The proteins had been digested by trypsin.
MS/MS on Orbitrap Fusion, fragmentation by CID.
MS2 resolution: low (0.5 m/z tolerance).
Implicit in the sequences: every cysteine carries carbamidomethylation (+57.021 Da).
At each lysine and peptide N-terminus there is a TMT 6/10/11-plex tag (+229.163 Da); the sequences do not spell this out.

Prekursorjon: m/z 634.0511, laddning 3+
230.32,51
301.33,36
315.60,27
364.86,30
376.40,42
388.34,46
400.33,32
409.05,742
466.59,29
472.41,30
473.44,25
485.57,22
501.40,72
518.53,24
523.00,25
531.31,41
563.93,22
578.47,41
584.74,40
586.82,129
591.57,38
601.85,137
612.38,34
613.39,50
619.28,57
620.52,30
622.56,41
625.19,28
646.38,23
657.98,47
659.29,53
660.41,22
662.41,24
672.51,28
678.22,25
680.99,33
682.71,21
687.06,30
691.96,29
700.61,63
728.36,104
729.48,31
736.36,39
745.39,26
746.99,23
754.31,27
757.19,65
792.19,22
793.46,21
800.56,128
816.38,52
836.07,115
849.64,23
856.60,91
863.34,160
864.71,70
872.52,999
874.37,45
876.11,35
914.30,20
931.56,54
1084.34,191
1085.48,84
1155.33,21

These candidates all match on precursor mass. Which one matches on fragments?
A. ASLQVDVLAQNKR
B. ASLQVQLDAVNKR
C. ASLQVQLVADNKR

B = ASLQVQLDAVNKR.

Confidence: 99%
Matched peaks:
- 646.38: y(3)+
- 745.39: y(4)+
- 409.05: y(5)++
- 931.56: y(6)+
- 523.00: y(7)++
- 586.82: y(8)++
- 757.19: y(11)++
- 800.56: y(12)++
- 301.33: b(1)+
- 388.34: b(2)+
- 501.40: b(3)+
- 728.36: b(5)+
- 856.60: b(6)+
- 1084.34: b(8)+
- 863.34: b(12)++
- 612.38: b(4)-NH3+
- 729.48: b(5)+ 13C
- 1085.48: b(8)+ 13C